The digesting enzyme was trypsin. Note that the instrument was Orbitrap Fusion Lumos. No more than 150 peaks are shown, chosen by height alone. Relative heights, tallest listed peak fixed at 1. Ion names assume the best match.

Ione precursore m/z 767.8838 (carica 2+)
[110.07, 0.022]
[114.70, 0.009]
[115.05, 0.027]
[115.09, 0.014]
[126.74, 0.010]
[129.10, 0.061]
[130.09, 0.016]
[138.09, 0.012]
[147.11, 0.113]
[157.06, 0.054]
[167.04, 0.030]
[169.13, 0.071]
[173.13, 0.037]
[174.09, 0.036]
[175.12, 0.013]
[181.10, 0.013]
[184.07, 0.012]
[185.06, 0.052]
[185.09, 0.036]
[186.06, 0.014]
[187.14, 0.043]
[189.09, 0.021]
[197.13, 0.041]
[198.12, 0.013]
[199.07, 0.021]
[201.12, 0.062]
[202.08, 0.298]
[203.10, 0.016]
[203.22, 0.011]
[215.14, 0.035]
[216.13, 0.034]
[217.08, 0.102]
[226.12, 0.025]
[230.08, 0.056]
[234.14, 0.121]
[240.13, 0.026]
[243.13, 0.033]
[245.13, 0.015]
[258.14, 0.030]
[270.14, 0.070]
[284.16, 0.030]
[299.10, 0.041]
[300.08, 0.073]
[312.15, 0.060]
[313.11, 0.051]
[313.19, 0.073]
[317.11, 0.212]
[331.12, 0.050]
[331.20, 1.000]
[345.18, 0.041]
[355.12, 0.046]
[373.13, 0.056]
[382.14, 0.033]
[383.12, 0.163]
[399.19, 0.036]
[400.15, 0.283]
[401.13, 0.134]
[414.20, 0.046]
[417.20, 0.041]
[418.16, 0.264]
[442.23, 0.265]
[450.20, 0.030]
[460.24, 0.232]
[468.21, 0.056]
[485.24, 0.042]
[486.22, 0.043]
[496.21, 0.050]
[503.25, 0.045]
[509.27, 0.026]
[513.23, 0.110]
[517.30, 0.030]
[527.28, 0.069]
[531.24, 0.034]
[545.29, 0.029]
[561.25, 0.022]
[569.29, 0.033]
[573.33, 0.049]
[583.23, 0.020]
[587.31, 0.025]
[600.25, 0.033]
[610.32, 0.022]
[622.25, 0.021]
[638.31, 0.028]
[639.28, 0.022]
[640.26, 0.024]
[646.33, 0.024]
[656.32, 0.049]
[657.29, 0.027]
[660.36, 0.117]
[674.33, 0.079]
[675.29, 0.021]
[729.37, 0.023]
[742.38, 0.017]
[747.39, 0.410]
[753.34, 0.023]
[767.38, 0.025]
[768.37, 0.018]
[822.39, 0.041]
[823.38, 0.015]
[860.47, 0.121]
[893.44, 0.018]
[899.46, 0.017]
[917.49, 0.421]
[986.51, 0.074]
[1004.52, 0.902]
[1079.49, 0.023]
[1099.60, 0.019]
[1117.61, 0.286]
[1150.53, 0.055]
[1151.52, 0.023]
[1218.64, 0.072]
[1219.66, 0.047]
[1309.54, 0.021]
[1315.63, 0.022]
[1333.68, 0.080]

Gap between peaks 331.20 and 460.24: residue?
The gap is 129.04, which matches glutamate (E), residue mass 129.04.

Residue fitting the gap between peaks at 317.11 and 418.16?
Spacing 101.05 -> threonine (T), residue mass 101.05.

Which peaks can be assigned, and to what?
mz,ion
147.11,y1
234.14,y2
331.20,y3
460.24,y4
573.33,y5
660.36,y6
747.39,y7
860.47,y8
917.49,y9
1004.52,y10
1117.61,y11
1333.68,y13
202.08,b2
317.11,b3
418.16,b4
531.24,b5
675.29,b7
129.10,y1-H2O
130.09,y1-NH3
216.13,y2-H2O
313.19,y3-H2O
442.23,y4-H2O
729.37,y7-H2O
986.51,y10-H2O
1099.60,y11-H2O
184.07,b2-H2O
185.06,b2-NH3
299.10,b3-H2O
300.08,b3-NH3
400.15,b4-H2O
401.13,b4-NH3
513.23,b5-H2O
657.29,b7-H2O
174.09,a2
503.25,a5
173.13,int LS-CO
185.09,int PS
187.14,int TL-CO
189.09,int DT-CO
197.13,int TL-H2O
199.07,int DT-H2O
201.12,int LS
215.14,int TL
217.08,int DT
230.08,int ND
240.13,int LSG-H2O
243.13,int IE
258.14,int LSG
313.11,int NDT-H2O
331.12,int NDT
345.18,int SGIS
417.20,int DTLS
186.06,b2-NH3 M+1

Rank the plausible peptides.
SNDTLSGISSIEPSK
Assignment confidence: 99%

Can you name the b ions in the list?
b2, b3, b4, b5 and b7.

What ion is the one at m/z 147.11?
It is y1 at m/z 147.11: the last residue (K), charge 1+.

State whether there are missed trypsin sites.
It has none.